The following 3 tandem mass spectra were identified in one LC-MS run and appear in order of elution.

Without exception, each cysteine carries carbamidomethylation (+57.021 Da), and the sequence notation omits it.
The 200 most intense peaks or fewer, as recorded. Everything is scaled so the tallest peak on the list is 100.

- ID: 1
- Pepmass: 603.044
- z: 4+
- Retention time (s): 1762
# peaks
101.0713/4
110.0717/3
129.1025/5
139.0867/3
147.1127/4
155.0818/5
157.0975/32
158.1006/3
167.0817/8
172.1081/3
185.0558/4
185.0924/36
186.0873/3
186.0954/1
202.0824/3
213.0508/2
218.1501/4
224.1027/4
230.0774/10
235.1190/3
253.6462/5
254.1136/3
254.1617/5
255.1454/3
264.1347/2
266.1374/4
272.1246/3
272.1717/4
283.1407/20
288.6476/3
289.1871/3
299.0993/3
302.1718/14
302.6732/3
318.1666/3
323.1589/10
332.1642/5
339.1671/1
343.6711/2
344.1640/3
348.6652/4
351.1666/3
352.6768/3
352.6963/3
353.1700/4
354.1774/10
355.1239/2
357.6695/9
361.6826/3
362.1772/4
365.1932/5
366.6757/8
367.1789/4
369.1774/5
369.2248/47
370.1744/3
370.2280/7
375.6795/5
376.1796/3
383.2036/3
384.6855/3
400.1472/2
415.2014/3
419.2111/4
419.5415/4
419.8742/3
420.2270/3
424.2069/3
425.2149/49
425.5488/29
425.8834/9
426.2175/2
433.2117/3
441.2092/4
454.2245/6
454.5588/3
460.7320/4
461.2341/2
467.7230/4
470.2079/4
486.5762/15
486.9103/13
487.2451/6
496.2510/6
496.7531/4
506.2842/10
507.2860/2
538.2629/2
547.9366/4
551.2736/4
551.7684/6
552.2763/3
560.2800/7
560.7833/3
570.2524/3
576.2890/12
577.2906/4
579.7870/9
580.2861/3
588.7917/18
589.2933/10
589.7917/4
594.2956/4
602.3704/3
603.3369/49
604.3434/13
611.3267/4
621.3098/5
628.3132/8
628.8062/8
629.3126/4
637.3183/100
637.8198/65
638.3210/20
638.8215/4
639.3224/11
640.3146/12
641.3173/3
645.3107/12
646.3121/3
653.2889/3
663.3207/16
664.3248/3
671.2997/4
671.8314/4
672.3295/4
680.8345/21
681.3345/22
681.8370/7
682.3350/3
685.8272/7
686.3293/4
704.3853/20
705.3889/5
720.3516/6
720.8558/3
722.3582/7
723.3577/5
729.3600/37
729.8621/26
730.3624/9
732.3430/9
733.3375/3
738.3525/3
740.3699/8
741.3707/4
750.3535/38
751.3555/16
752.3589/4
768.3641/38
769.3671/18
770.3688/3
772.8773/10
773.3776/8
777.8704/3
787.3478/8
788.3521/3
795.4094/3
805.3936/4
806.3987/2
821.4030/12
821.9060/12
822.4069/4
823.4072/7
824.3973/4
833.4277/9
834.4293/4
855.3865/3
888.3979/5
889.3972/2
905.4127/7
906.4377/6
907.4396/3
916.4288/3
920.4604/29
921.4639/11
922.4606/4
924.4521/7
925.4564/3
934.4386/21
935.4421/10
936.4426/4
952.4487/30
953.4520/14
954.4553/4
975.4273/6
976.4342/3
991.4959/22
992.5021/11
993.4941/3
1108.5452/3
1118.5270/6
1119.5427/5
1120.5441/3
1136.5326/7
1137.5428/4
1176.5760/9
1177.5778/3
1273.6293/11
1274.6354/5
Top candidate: EPRPNSSPSPSPGQASETPHPRP
Assignment confidence: confident
Monoisotopic mass: 2408.1469 Da
Annotation: 101.0713 immonium Q; 110.0717 immonium H; 155.0818 int. PG; 157.0975 int. SP-CO; 158.1006 int. SP-CO 13C; 167.0817 int. SP-H2O; 185.0924 int. SP; 186.0873 int. GQ; 186.0954 int. SP 13C; 202.0824 int. NS; 235.1190 int. PH; 253.6462 y4++; 254.1136 int. SSP-H2O; 254.1617 y2-H2O; 255.1454 y2-NH3; 272.1246 int. SSP; 272.1717 y2; 283.1407 int. PGQ; 288.6476 b5-H2O++; 302.1718 y5++; 302.6732 y5++ 13C; 332.1642 b6-H2O++; 339.1671 int. PSPG; 352.6963 y6++; 354.1774 int. PGQA; 365.1932 b3-H2O; 369.1774 int. SPSP; 369.2248 y3; 370.1744 int. SPGQ; 370.2280 y3 13C; 375.6795 b7-H2O++; 376.1796 b7-H2O++ 13C; 383.2036 b3; 384.6855 b7++; 424.2069 b8-H2O++; 425.2149 y12+++; 425.5488 y12+++ 13C; 425.8834 y12+++ 13C2; 426.2175 y12+++ 13C3; 433.2117 b8++; 441.2092 int. PGQAS; 454.2245 y13+++; 454.5588 y13+++ 13C; 460.7320 y8++; 461.2341 y8++ 13C; 467.7230 b9-H2O++; 486.5762 y14+++; 486.9103 y14+++ 13C; 487.2451 y14+++ 13C2; 496.2510 y9++; 496.7531 y9++ 13C; 506.2842 y4; 507.2860 y4 13C; 538.2629 int. PSPGQA; 547.9366 y16+++; 551.2736 y10-H2O++; 551.7684 y10-NH3++; 560.2800 y10++; 560.7833 y10++ 13C; 570.2524 int. PNSSPS; 576.2890 b5-H2O; 577.2906 b5-H2O 13C; 579.7870 y11-H2O++; 580.2861 y11-H2O++ 13C; 588.7917 y11++; 589.2933 y11++ 13C; 589.7917 y11++ 13C2; 594.2956 b5; 628.3132 y12-H2O++; 628.8062 y12-NH3++; 629.3126 y12-NH3++ 13C; 637.3183 y12++; 637.8198 y12++ 13C; 638.3210 y12++ 13C2; 638.8215 y12++ 13C3; 639.3224 int. PRPNSS; 663.3207 b6-H2O; 664.3248 b6-H2O 13C; 671.8314 y13-H2O++; 672.3295 y13-H2O++ 13C; 680.8345 y13++; 681.3345 b6; 682.3350 b6 13C; 704.3853 y6; 705.3889 y6 13C; 720.3516 y14-H2O++; 720.8558 y14-H2O++ 13C; 729.3600 y14++; 729.8621 y14++ 13C; 730.3624 y14++ 13C2; 740.3699 a7; 741.3707 a7 13C; 750.3535 b7-H2O; 751.3555 b7-H2O 13C; 752.3589 b7-H2O 13C2; 768.3641 b7; 769.3671 b7 13C; 770.3688 b7 13C2; 772.8773 y15++; 773.3776 y15++ 13C; 821.4030 y16++; 821.9060 y16++ 13C; 822.4069 y16++ 13C2; 833.4277 y7; 834.4293 y7 13C; 920.4604 y8; 921.4639 y8 13C; 922.4606 y8 13C2; 924.4521 a9; 925.4564 a9 13C; 934.4386 b9-H2O; 935.4421 b9-H2O 13C; 936.4426 b9-H2O 13C2; 952.4487 b9; 953.4520 b9 13C; 954.4553 b9 13C2; 991.4959 y9; 992.5021 y9 13C; 1108.5452 a11; 1118.5270 b11-H2O; 1136.5326 b11; 1137.5428 b11 13C; 1176.5760 y11; 1177.5778 y11 13C; 1273.6293 y12; 1274.6354 y12 13C

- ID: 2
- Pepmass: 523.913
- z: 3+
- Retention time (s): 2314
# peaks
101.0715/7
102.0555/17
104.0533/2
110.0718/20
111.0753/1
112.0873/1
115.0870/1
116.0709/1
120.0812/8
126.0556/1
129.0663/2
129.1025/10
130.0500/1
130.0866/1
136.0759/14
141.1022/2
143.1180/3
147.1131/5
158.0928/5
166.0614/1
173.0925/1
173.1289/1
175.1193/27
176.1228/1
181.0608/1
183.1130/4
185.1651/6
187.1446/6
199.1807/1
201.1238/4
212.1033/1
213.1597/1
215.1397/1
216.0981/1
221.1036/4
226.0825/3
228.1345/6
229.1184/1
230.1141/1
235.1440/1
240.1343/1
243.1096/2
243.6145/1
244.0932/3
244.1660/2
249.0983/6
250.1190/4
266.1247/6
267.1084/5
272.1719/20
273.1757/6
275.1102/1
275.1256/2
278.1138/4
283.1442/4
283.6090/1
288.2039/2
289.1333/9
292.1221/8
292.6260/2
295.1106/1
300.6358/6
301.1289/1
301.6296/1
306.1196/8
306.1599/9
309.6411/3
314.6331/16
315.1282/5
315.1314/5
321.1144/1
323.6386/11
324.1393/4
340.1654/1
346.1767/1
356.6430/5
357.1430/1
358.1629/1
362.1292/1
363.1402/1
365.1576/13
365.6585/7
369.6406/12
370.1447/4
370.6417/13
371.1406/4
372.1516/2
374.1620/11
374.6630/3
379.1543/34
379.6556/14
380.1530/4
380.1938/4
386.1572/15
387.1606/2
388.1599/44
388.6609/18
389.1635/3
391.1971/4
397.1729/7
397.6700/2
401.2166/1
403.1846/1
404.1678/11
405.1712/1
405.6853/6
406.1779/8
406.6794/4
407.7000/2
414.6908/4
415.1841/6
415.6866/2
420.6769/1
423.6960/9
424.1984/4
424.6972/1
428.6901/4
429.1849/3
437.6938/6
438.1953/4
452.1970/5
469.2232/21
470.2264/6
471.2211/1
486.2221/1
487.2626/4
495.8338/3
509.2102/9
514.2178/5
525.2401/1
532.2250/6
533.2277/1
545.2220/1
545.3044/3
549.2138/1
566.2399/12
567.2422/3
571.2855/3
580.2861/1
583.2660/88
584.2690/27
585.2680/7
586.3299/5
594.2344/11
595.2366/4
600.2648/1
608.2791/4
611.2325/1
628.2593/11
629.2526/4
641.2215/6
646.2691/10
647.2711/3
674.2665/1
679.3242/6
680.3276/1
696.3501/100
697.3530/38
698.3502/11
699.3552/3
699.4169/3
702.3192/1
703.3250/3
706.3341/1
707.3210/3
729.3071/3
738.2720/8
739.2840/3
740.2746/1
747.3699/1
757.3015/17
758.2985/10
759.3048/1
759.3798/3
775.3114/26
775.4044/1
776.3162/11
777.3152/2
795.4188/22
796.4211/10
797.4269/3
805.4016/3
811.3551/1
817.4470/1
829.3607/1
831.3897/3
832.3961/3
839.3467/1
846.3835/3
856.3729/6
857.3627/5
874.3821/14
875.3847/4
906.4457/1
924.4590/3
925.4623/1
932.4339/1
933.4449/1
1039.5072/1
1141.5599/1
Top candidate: EHHQNEVINYMR
Assignment confidence: confident
Monoisotopic mass: 1568.7154 Da
Annotation: 101.0715 immonium Q; 102.0555 a1; 104.0533 immonium M; 110.0718 immonium H; 111.0753 immonium H 13C; 112.0873 immonium R-NH3; 136.0759 immonium Y; 158.0928 y1-NH3; 175.1193 y1; 176.1228 y1 13C; 185.1651 int. VI-CO; 201.1238 int. EV-CO; 213.1597 int. VI; 216.0981 int. NE-CO; 226.0825 int. NE-H2O; 228.1345 int. IN; 229.1184 int. EV; 243.1096 int. QN; 244.0932 int. NE; 249.0983 b2-H2O; 250.1190 int. NY-CO; 266.1247 int. HQ; 267.1084 b2; 275.1256 int. HH; 278.1138 int. NY; 289.1333 y2-NH3; 295.1106 int. YM; 306.1599 y2; 314.6331 b5-H2O++; 315.1282 b5-NH3++; 315.1314 b5-H2O++ 13C; 323.6386 b5++; 324.1393 b5++ 13C; 340.1654 y5-NH3++; 372.1516 int. QNE; 379.1543 b6-H2O++; 379.6556 b6-H2O++ 13C; 386.1572 b3-H2O; 387.1606 b3-H2O 13C; 388.1599 b6++; 388.6609 b6++ 13C; 389.1635 b6++ 13C2; 391.1971 int. INY; 403.1846 int. HHQ; 404.1678 b3; 405.1712 b3 13C; 428.6901 b7-H2O++; 429.1849 b7-NH3++; 437.6938 b7++; 438.1953 b7++ 13C; 452.1970 y3-NH3; 469.2232 y3; 470.2264 y3 13C; 471.2211 int. QNEV; 509.2102 int. HQNE; 514.2178 b4-H2O; 532.2250 b4; 533.2277 b4 13C; 566.2399 y4-NH3; 567.2422 y4-NH3 13C; 583.2660 y4; 584.2690 y4 13C; 585.2680 y4 13C2; 628.2593 b5-H2O; 646.2691 b5; 647.2711 b5 13C; 679.3242 y5-NH3; 680.3276 y5-NH3 13C; 696.3501 y5; 697.3530 y5 13C; 698.3502 y5 13C2; 699.3552 y5 13C3; 757.3015 b6-H2O; 758.2985 b6-H2O 13C; 759.3048 b6-H2O 13C2; 775.3114 b6; 776.3162 b6 13C; 777.3152 b6 13C2; 795.4188 y6; 796.4211 y6 13C; 797.4269 y6 13C2; 846.3835 a7; 856.3729 b7-H2O; 874.3821 b7; 875.3847 b7 13C; 906.4457 y7-H2O; 924.4590 y7; 925.4623 y7 13C

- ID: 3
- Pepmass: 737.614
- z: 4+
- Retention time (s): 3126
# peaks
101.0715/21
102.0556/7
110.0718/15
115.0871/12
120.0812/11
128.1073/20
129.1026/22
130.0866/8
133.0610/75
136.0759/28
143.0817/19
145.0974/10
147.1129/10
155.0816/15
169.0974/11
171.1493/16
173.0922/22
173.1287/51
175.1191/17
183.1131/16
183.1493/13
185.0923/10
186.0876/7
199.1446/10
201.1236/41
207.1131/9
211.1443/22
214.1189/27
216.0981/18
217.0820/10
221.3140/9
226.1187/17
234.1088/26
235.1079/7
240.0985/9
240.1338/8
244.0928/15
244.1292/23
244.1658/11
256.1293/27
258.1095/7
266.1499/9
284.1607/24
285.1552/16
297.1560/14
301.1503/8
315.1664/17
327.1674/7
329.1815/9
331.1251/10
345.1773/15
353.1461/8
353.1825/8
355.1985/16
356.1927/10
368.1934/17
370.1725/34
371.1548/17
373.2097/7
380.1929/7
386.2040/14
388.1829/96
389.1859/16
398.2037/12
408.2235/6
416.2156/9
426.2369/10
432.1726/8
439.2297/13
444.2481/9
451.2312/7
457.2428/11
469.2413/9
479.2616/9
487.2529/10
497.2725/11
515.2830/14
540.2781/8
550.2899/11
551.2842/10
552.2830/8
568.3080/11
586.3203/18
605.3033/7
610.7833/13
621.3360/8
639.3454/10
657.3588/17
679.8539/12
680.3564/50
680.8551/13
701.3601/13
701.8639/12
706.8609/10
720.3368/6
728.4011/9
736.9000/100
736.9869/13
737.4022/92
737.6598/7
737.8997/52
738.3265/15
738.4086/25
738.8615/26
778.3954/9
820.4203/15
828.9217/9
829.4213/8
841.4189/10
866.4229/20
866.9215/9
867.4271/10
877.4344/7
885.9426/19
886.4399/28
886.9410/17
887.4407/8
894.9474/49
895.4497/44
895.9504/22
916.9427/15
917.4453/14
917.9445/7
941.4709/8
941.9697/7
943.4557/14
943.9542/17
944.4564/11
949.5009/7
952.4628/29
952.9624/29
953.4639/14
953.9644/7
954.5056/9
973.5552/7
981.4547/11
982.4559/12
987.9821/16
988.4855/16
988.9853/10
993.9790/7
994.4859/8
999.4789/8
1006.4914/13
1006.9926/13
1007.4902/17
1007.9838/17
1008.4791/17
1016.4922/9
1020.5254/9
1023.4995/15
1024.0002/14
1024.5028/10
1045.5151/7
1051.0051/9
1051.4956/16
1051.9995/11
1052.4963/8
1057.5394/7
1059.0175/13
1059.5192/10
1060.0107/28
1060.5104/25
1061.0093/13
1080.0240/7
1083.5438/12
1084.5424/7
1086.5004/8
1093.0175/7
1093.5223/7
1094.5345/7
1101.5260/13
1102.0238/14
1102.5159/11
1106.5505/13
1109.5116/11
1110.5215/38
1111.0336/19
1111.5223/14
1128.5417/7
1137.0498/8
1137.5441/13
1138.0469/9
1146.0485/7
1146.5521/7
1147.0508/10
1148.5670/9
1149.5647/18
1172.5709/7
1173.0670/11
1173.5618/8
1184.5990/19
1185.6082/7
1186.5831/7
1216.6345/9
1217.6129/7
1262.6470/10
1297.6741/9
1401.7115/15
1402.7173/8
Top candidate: VTTAAAAAATSQDPEQHLTELREPAPGTN
Assignment confidence: confident
Monoisotopic mass: 2946.4319 Da
Annotation: 101.0715 immonium Q; 102.0556 immonium E; 110.0718 immonium H; 115.0871 int. AA-CO; 133.0610 y1; 143.0817 int. AA; 145.0974 int. TA-CO; 155.0816 int. PG; 169.0974 int. PA; 173.0922 int. TA; 173.1287 a2; 183.1131 b2-H2O; 201.1236 b2; 214.1189 int. AAA; 216.0981 y2-H2O; 217.0820 y2-NH3; 226.1187 int. APG; 234.1088 y2; 240.0985 int. EQ-H2O; 244.0928 int. QD; 244.1292 int. TAA; 256.1293 int. PGT; 258.1095 int. EQ; 266.1499 int. PAP; 284.1607 b3-H2O; 285.1552 int. AAAA; 315.1664 int. TAAA; 327.1674 int. APGT; 331.1251 int. SQD; 345.1773 int. TTAA; 355.1985 b4-H2O; 370.1725 y4-H2O; 371.1548 y4-NH3; 373.2097 b4; 388.1829 y4; 389.1859 y4 13C; 426.2369 b5-H2O; 432.1726 int. TSQD; 444.2481 b5; 469.2413 y9-NH3++; 497.2725 b6-H2O; 515.2830 b6; 568.3080 b7-H2O; 586.3203 b7; 605.3033 int. PEQHL; 639.3454 b8-H2O; 657.3588 b8; 728.4011 b9; 841.4189 y8; 885.9426 y16-H2O++; 886.4399 b26+++; 894.9474 y16++; 895.4497 y16++ 13C; 895.9504 y16++ 13C2; 943.4557 y17-H2O++; 943.9542 y17-NH3++; 944.4564 y17-NH3++ 13C; 952.4628 y17++; 952.9624 y17++ 13C; 953.4639 y17++ 13C2; 953.9644 y17++ 13C3; 954.5056 y9; 1016.4922 y18++; 1045.5151 b21-NH3++; 1051.0051 y19-H2O++; 1051.4956 y19-NH3++; 1051.9995 y19-NH3++ 13C; 1052.4963 y19-NH3++ 13C2; 1060.0107 y19++; 1060.5104 y19++ 13C; 1061.0093 y19++ 13C2; 1083.5438 y10; 1084.5424 y10 13C; 1101.5260 y20-H2O++; 1102.0238 y20-H2O++ 13C; 1102.5159 y20-H2O++ 13C2; 1110.5215 y20++; 1137.0498 y21-H2O++; 1137.5441 y21-NH3++; 1138.0469 y21-NH3++ 13C; 1146.0485 y21++; 1146.5521 y21++ 13C; 1147.0508 y21++ 13C2; 1172.5709 y22-H2O++; 1173.0670 y22-H2O++ 13C; 1173.5618 y22-H2O++ 13C2; 1184.5990 y11; 1185.6082 y11 13C; 1297.6741 y12

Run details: This sample is of Homo sapiens origin. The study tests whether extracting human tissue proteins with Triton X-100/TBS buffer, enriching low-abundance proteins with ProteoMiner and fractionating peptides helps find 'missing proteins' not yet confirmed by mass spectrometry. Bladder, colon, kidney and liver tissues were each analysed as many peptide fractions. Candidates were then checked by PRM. Recorded for this sample: material: bladder tissue; method: LC-MS/MS, Q Exactive HF. Fragmentation mode: HCD.